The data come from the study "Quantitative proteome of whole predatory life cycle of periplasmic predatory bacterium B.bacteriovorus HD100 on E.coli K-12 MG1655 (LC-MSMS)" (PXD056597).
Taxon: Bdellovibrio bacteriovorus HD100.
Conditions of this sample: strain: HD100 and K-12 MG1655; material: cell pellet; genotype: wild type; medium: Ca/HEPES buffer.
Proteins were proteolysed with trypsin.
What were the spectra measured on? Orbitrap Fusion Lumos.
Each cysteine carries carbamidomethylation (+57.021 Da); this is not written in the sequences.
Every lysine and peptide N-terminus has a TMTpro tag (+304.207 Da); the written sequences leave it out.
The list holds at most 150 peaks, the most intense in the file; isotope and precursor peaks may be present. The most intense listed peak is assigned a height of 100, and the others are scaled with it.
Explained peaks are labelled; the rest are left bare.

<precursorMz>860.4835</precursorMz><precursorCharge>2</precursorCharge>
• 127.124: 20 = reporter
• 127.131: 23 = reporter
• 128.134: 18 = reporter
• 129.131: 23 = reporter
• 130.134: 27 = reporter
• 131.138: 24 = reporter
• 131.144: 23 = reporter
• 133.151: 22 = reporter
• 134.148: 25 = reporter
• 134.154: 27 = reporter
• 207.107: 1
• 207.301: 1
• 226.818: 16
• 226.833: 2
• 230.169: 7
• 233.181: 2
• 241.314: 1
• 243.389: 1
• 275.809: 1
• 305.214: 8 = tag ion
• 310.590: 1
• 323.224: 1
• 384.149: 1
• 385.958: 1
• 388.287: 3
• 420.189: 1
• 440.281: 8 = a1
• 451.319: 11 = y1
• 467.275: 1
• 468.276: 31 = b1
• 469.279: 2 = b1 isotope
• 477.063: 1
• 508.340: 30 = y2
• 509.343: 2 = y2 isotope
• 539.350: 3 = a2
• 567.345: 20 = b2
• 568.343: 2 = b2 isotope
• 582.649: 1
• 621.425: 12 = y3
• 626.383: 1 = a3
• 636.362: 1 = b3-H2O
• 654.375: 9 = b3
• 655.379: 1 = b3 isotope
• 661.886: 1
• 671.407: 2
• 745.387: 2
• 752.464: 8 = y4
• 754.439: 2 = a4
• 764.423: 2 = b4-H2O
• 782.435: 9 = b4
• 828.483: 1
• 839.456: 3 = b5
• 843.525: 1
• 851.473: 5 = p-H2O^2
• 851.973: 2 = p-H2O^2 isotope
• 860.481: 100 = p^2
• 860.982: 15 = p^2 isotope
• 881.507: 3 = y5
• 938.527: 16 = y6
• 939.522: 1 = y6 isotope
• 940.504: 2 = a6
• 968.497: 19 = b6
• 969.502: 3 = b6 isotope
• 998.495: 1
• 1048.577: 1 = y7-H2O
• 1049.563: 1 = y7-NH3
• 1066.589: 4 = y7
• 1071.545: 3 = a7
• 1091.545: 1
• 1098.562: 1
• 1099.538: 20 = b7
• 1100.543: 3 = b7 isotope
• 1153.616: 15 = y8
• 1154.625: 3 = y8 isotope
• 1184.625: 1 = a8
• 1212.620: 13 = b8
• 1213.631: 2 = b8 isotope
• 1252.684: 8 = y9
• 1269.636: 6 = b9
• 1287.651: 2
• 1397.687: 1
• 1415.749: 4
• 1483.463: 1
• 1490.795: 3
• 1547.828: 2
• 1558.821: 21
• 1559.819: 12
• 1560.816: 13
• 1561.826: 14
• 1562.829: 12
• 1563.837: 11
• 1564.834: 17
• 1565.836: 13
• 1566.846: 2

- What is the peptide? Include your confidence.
  1. YVSQGEMIGK, secure

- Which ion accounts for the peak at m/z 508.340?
  The peak at m/z 508.340 is the ion y2, which here means the last 2 residues (GK), charge 1+.